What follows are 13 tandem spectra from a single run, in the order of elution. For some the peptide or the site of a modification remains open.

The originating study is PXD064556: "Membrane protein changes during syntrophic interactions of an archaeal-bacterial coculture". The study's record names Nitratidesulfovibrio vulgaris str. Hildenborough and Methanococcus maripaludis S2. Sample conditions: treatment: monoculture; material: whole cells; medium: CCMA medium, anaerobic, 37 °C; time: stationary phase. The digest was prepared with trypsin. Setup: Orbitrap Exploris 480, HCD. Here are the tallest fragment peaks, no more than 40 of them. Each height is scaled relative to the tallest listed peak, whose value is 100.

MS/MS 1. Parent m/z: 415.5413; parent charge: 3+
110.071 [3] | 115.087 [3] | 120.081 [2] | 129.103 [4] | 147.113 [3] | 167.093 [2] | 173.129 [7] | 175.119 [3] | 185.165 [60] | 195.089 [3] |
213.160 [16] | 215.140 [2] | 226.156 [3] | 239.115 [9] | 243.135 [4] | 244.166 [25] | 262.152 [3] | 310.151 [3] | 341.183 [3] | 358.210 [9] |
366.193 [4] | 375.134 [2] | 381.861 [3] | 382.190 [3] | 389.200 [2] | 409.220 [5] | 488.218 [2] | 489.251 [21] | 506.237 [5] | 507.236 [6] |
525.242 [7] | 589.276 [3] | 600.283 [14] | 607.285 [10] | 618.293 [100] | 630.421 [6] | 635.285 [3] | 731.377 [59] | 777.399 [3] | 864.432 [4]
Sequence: THAASGITN(-nh3)FSR
Reliability: 75%
Could also be: another sequence or form, 25%
Observed mass: 1243.602 Da
Annotation: 175.12 -> y1 | 262.15 -> y2 | 409.22 -> y3 | 506.24 -> y4 | 607.29 -> y5 | 389.20 -> y7 2+ | 239.12 -> b2 | 310.15 -> b3 | 525.24 -> b6 | 589.28 -> y5-H2O | 507.24 -> b6-H2O | 110.07 -> imm(H) | 120.08 -> imm(F)

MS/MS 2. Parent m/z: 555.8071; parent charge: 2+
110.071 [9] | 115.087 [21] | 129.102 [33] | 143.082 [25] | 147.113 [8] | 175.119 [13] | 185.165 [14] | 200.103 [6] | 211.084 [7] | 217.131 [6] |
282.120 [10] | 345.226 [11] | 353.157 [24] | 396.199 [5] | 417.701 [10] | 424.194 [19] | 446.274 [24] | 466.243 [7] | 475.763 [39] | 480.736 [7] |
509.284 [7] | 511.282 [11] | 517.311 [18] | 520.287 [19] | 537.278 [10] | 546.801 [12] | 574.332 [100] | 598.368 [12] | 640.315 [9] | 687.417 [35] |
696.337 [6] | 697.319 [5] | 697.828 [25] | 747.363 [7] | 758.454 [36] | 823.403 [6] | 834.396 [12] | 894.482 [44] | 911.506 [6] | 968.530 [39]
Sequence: AAGH(ox)ALGATGIR
Reliability: 90%
PTMs: oxidation on H4
Bonds covered: 11 of 11
Protein match: Acetyl-CoA C-acetyltransferase (MMP1212, Q6LXY2)
Organism: Methanococcus maripaludis
Observed mass: 1109.600 Da
Annotation: 175.12 -> y1 | 345.23 -> y3 | 446.27 -> y4 | 517.31 -> y5 | 574.33 -> y6 | 687.42 -> y7 | 758.45 -> y8 | 911.51 -> y9 | 968.53 -> y10 | 520.29 -> y11 2+ | 143.08 -> b2 | 200.10 -> b3 | 353.16 -> b4 | 424.19 -> b5 | 537.28 -> b6 | 823.40 -> b10 | 894.48 -> y9-NH3 | 475.76 -> y10-H2O 2+ | 511.28 -> y11-H2O 2+ | 115.09 -> a2 | 396.20 -> a5 | 509.28 -> a6 | 546.80 -> precursor-H2O 2+ | 211.08 -> int. GH(ox) | 282.12 -> int. AGH(ox) | 110.07 -> imm(H)

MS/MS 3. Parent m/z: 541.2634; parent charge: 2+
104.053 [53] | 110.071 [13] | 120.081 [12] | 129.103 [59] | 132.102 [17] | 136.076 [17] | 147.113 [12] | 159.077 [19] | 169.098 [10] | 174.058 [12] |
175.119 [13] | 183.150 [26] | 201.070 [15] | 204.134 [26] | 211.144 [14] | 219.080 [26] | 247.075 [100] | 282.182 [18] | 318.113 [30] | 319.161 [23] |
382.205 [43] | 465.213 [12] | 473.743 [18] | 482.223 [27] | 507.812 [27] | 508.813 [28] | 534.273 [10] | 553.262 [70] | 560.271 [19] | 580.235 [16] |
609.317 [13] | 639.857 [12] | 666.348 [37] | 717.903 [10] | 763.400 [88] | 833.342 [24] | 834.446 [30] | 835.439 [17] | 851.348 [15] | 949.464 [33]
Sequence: MDAPIAYDGK via the M+1 peak
Reliability: 90%
PTMs: none
Bonds covered: 9 of 9
Protein match: tRNA(Phe) 7-((3-amino-3-carboxypropyl)-4-demethylwyosine(37)-N(4))-methyltransferase (taw3, Q6M0G1)
Organism: Methanococcus maripaludis
Observed mass: 1080.512 Da (M+1 peak)
Annotation: 147.11 -> y1 | 204.13 -> y2 | 319.16 -> y3 | 482.22 -> y4 | 553.26 -> y5 | 666.35 -> y6 | 763.40 -> y7 | 382.21 -> y7 2+ | 949.46 -> y9 | 247.08 -> b2 | 318.11 -> b3 | 129.10 -> y1-H2O | 219.08 -> a2 | 169.10 -> int. AP | 183.15 -> int. PI-CO | 211.14 -> int. PI | 282.18 -> int. API | 560.27 -> int. PIAYD | 104.05 -> imm(M) | 136.08 -> imm(Y)

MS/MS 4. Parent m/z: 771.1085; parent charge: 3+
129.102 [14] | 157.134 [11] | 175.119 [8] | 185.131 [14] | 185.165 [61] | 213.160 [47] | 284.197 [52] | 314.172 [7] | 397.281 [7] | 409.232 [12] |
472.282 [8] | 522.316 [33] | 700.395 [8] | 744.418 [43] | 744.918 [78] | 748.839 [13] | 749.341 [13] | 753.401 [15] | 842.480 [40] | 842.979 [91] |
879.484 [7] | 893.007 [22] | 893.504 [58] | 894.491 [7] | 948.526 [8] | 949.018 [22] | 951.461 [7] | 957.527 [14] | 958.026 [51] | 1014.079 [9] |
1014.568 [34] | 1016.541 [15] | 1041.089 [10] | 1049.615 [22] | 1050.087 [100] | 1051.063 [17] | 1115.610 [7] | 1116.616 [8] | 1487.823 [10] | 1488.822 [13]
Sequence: VIALETPVPFKVHNKDLPHR via the M+1 peak
Reliability: 99%
PTMs: none
Bonds covered: 12 of 19
Protein match: Large ribosomal subunit protein uL22 (rpl22, P62649)
Organism: Methanococcus maripaludis
Observed mass: 2310.304 Da (M+1 peak)
Annotation: 175.12 -> y1 | 409.23 -> y3 | 522.32 -> y4 | 879.48 -> y7 | 1016.54 -> y8 | 1115.61 -> y9 | 1487.82 -> y12 | 744.42 -> y12 2+ | 842.48 -> y14 2+ | 893.01 -> y15 2+ | 957.53 -> y16 2+ | 213.16 -> b2 | 284.20 -> b3 | 397.28 -> b4 | 948.53 -> y16-H2O 2+ | 949.02 -> y16-NH3 2+ | 1049.62 -> b10-H2O | 185.17 -> a2 | 314.17 -> int. ALE | 744.92 -> y12 2+ isotope | 842.98 -> y14 2+ isotope | 893.50 -> y15 2+ isotope | 958.03 -> y16 2+ isotope | 1116.62 -> y9 isotope | 1488.82 -> y12 isotope

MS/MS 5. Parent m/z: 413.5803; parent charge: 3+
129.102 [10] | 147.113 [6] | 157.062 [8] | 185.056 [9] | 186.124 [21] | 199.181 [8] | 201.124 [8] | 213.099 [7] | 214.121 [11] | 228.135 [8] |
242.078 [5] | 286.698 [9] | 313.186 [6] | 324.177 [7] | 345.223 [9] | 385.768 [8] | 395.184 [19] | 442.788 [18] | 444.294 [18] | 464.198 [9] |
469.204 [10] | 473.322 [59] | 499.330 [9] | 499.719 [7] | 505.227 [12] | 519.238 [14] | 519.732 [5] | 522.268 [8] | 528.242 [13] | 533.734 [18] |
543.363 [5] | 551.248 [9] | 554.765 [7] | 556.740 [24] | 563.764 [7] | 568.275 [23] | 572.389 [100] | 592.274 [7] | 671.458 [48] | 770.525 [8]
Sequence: DS(-h2o)GLNVVVGLRK
Reliability: 50%
Could also be: D(-h2o)SGLNVVVGLRK, 40%
Too few site-determining ions to place the modification firmly.
Protein match: Ketol-acid reductoisomerase (NADP(+)) (ilvC, Q6LZH4)
Organism: Methanococcus maripaludis
Observed mass: 1237.719 Da
Annotation (top candidate): 147.11 -> y1 | 473.32 -> y4 | 572.39 -> y5 | 286.70 -> y5 2+ | 671.46 -> y6 | 770.53 -> y7 | 385.77 -> y7 2+ | 442.79 -> y8 2+ | 499.33 -> y9 2+ | 185.06 -> b2 | 242.08 -> b3 | 469.20 -> b5 | 568.28 -> b6 | 129.10 -> y1-H2O | 551.25 -> b6-NH3 | 157.06 -> a2 | 186.12 -> int. NV-CO | 214.12 -> int. NV | 228.14 -> int. LN | 313.19 -> int. NVV

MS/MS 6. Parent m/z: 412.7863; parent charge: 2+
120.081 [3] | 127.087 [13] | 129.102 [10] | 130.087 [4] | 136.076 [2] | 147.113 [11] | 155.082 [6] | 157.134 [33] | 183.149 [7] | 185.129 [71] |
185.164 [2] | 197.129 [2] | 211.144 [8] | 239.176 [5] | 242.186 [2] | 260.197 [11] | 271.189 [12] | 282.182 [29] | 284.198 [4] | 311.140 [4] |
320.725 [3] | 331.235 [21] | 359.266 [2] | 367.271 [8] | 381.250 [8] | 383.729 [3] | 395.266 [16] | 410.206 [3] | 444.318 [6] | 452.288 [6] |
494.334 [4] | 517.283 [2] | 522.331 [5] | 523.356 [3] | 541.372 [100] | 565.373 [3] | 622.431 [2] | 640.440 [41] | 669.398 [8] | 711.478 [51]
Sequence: IAVPIALK
Reliability: 99%
PTMs: none
Bonds covered: 7 of 7
Protein match: Tetrahydromethanopterin S-methyltransferase subunit A (or900, Q6LWY9)
Organism: Methanococcus maripaludis
Observed mass: 823.558 Da
Annotation: 147.11 -> y1 | 260.20 -> y2 | 331.24 -> y3 | 444.32 -> y4 | 541.37 -> y5 | 271.19 -> y5 2+ | 640.44 -> y6 | 320.73 -> y6 2+ | 711.48 -> y7 | 185.13 -> b2 | 284.20 -> b3 | 381.25 -> b4 | 494.33 -> b5 | 565.37 -> b6 | 129.10 -> y1-H2O | 130.09 -> y1-NH3 | 242.19 -> y2-H2O | 157.13 -> a2 | 183.15 -> int. PI-CO | 197.13 -> int. VP | 211.14 -> int. PI | 282.18 -> int. PIA | 395.27 -> int. PIAL

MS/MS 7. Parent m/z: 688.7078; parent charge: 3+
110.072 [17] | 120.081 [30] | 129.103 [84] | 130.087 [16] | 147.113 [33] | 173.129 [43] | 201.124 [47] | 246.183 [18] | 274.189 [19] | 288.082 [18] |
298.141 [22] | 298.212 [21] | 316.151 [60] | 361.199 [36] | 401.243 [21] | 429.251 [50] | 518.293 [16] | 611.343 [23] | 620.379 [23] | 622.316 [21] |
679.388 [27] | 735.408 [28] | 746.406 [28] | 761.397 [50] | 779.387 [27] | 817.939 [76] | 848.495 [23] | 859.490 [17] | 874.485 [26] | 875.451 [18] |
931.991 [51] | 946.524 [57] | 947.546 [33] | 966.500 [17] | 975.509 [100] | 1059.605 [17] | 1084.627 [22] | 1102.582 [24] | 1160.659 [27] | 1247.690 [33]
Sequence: ISDILNADHHVIDINFVK via the M+1 peak
Reliability: 99%
PTMs: none
Bonds covered: 12 of 17
Protein match: 7-cyano-7-deazaguanine synthase (queC, Q6M0P3)
Organism: Methanococcus maripaludis
Observed mass: 2063.102 Da (M+1 peak)
Annotation: 147.11 -> y1 | 246.18 -> y2 | 620.38 -> y5 | 735.41 -> y6 | 848.50 -> y7 | 1084.63 -> y9 | 611.34 -> y10 2+ | 761.40 -> y13 2+ | 817.94 -> y14 2+ | 874.49 -> y15 2+ | 931.99 -> y16 2+ | 975.51 -> y17 2+ | 201.12 -> b2 | 316.15 -> b3 | 129.10 -> y1-H2O | 130.09 -> y1-NH3 | 966.50 -> y17-H2O 2+ | 298.14 -> b3-H2O | 173.13 -> a2 | 110.07 -> imm(H) | 120.08 -> imm(F)

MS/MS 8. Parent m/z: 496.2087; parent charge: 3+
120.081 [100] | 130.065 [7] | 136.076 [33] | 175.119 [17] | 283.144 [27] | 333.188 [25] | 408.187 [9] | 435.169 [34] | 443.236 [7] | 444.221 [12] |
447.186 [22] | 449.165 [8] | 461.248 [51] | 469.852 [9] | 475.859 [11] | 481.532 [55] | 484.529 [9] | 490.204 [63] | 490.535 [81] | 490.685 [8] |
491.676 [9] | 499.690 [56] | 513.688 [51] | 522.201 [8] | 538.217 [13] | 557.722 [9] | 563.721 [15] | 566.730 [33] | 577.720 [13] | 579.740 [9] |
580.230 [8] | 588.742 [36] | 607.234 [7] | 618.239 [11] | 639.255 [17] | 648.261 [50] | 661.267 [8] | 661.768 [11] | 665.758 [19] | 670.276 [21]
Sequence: FYTFGGWEQSAR + a calcium ion in place of two protons (+37.947 Da) (site open)
Reliability: 90%
Protein match: Methyl-coenzyme M reductase subunit alpha (mcrA, Q6LWZ5)
Organism: Methanococcus maripaludis
Observed mass: 1485.604 Da
Annotation: 175.12 -> y1 | 333.19 -> y3 | 461.25 -> y4 | 538.22 -> y9 2+ | 588.74 -> y10 2+ | 670.28 -> y11 2+ | 447.19 -> y11 3+ | 443.24 -> y4-H2O | 444.22 -> y4-NH3 | 579.74 -> y10-H2O 2+ | 580.23 -> y10-NH3 2+ | 661.27 -> y11-H2O 2+ | 283.14 -> a2 | 490.20 -> precursor-H2O 3+ | 490.54 -> precursor-NH3 3+ | 120.08 -> imm(F) | 136.08 -> imm(Y) | 661.77 -> y11-H2O 2+ isotope

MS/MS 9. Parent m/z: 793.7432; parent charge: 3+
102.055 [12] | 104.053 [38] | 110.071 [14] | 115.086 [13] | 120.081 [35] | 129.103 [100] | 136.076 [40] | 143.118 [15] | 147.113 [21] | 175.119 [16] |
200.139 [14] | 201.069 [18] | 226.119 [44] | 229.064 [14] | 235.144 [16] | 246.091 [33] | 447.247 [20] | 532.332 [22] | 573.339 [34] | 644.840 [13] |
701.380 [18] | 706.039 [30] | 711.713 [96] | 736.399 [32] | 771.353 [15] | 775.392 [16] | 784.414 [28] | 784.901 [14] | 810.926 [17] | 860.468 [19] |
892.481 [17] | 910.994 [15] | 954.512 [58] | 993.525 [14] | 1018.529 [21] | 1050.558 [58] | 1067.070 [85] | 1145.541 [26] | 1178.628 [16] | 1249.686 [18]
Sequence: MNPQSTVEEIAKGTGVYPSTIR via the M+1 peak
Reliability: 99%
PTMs: none
Bonds covered: 13 of 21
Protein match: Conserved hypothetical archaeal protein (MMP0629, Q6LZJ8)
Organism: Methanococcus maripaludis
Observed mass: 2378.208 Da (M+1 peak)
Annotation: 175.12 -> y1 | 573.34 -> y5 | 736.40 -> y6 | 892.48 -> y8 | 993.53 -> y9 | 1050.56 -> y10 | 1249.69 -> y12 | 810.93 -> y15 2+ | 860.47 -> y16 2+ | 910.99 -> y17 2+ | 954.51 -> y18 2+ | 1018.53 -> y19 2+ | 1067.07 -> y20 2+ | 711.71 -> y20 3+ | 246.09 -> b2 | 229.06 -> b2-NH3 | 200.14 -> int. AK | 226.12 -> int. PQ | 102.06 -> imm(E) | 104.05 -> imm(M) | 136.08 -> imm(Y)

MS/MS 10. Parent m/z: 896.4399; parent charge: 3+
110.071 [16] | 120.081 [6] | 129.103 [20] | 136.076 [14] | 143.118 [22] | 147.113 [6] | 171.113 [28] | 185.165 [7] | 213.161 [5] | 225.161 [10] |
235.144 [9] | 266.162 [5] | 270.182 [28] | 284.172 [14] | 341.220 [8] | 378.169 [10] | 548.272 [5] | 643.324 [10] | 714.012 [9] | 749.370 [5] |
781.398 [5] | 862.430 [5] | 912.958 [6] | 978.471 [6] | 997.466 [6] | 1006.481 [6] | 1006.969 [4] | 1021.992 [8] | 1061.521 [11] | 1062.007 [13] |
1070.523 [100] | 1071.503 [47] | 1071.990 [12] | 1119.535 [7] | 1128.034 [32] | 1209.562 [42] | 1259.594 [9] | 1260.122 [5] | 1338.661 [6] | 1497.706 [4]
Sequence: GLVYDPSMTTGFRYEVLDVMEHK
Reliability: 99%
PTMs: none
Bonds covered: 11 of 22
Protein match: Fructose-1,6-bisphosphate aldolase/phosphatase (fbp, Q6M0F4)
Organism: Methanococcus maripaludis
Observed mass: 2686.298 Da
Annotation: 147.11 -> y1 | 284.17 -> y2 | 643.32 -> y5 | 862.43 -> y14 2+ | 912.96 -> y15 2+ | 978.47 -> y16 2+ | 1021.99 -> y17 2+ | 1070.52 -> y18 2+ | 1128.03 -> y19 2+ | 1209.56 -> y20 2+ | 171.11 -> b2 | 270.18 -> b3 | 548.27 -> b5 | 129.10 -> y1-H2O | 266.16 -> y2-H2O | 1061.52 -> y18-H2O 2+ | 1062.01 -> y18-NH3 2+ | 143.12 -> a2 | 185.17 -> int. LV-CO | 213.16 -> int. LV | 378.17 -> int. VYD | 110.07 -> imm(H) | 120.08 -> imm(F) | 136.08 -> imm(Y)

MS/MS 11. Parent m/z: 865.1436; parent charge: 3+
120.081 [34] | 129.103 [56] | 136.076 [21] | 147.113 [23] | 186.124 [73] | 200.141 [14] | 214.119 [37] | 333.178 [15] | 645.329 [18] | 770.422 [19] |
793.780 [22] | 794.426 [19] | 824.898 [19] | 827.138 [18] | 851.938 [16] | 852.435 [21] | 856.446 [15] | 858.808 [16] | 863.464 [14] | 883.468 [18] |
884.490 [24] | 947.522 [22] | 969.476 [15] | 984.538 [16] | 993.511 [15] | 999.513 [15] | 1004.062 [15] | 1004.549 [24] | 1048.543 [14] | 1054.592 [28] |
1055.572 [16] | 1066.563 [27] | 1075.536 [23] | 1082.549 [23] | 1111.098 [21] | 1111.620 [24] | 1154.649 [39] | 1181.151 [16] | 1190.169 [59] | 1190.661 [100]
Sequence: NVASLTIKVSRLLDLFSSVSEGEK via the M+1 peak
Reliability: 85%
Could also be: another sequence or form, 15%
PTMs: none
Bonds covered: 9 of 23
Protein match: A-type ATP synthase subunit I (atpI, Q6LYF2)
Organism: Methanococcus maripaludis
Observed mass: 2592.409 Da (M+1 peak)
Annotation: 147.11 -> y1 | 333.18 -> y3 | 1082.55 -> y10 | 883.47 -> y16 2+ | 947.52 -> y17 2+ | 1004.06 -> y18 2+ | 1054.59 -> y19 2+ | 1154.65 -> y21 2+ | 1190.17 -> y22 2+ | 793.78 -> y22 3+ | 214.12 -> b2 | 129.10 -> y1-H2O | 1181.15 -> y22-H2O 2+ | 186.12 -> a2 | 858.81 -> precursor-H2O 3+ | 120.08 -> imm(F) | 1190.66 -> y22 2+ isotope

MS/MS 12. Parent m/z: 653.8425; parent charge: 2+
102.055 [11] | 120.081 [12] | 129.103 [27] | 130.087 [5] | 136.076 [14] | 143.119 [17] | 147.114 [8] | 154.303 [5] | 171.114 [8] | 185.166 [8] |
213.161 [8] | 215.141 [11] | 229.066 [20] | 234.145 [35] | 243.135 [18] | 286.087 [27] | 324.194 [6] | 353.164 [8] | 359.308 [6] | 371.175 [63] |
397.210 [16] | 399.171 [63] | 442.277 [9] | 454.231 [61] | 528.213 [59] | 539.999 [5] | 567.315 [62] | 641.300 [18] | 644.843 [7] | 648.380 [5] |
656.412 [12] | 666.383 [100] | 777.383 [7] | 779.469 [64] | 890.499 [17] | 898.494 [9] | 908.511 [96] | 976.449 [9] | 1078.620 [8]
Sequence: MN(-nh3)GIEIVLGYSK
Reliability: 35%
Could also be: MN(-nh3)GIEIVIGYSK, 35%; another sequence or form, 30%
The sequence fits with Ile and with Leu.
Observed mass: 1305.670 Da
Annotation (top candidate): 147.11 -> y1 | 234.15 -> y2 | 397.21 -> y3 | 454.23 -> y4 | 567.32 -> y5 | 666.38 -> y6 | 779.47 -> y7 | 908.51 -> y8 | 1078.62 -> y10 | 229.07 -> b2 | 286.09 -> b3 | 399.17 -> b4 | 528.21 -> b5 | 641.30 -> b6 | 129.10 -> y1-H2O | 130.09 -> y1-NH3 | 648.38 -> y6-H2O | 890.50 -> y8-H2O | 371.18 -> a4 | 644.84 -> precursor-H2O 2+ | 143.12 -> int. GI-CO | 171.11 -> int. GI | 185.17 -> int. IV-CO | 213.16 -> int. IV | 215.14 -> int. IE-CO | 243.14 -> int. IE | 102.06 -> imm(E) | 136.08 -> imm(Y)

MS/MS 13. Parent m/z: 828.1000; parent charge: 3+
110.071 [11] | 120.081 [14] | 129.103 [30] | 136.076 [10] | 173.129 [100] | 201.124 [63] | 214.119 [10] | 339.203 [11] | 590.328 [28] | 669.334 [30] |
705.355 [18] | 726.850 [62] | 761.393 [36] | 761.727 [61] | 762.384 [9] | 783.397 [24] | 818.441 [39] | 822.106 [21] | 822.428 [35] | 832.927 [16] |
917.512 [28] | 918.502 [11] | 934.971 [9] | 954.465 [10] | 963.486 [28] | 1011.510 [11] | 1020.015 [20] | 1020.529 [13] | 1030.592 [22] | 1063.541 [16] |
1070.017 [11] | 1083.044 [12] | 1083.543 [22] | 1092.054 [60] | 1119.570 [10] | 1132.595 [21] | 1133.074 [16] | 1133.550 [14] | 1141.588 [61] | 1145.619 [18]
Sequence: SIVGSLGSIIGTVDDIVIDEKTGR plus a potassium ion in place of a proton (+37.956 Da), site not determined
Reliability: 90%
Protein match: PRC-barrel domain-containing protein (MMP0916, Q6LYS2)
Organism: Methanococcus maripaludis
Observed mass: 2481.278 Da
Annotation: 590.33 -> y5 | 705.36 -> y6 | 818.44 -> y7 | 917.51 -> y8 | 1030.59 -> y9 | 1145.62 -> y10 | 934.97 -> y17 2+ | 963.49 -> y18 2+ | 1063.54 -> y20 2+ | 1092.05 -> y21 2+ | 1141.59 -> y22 2+ | 761.39 -> y22 3+ | 201.12 -> b2 | 1011.51 -> y19-NH3 2+ | 1083.04 -> y21-H2O 2+ | 1083.54 -> y21-NH3 2+ | 1133.07 -> y22-NH3 2+ | 339.20 -> b4-H2O | 173.13 -> a2 | 822.43 -> precursor-NH3 3+ | 761.73 -> y22 3+ isotope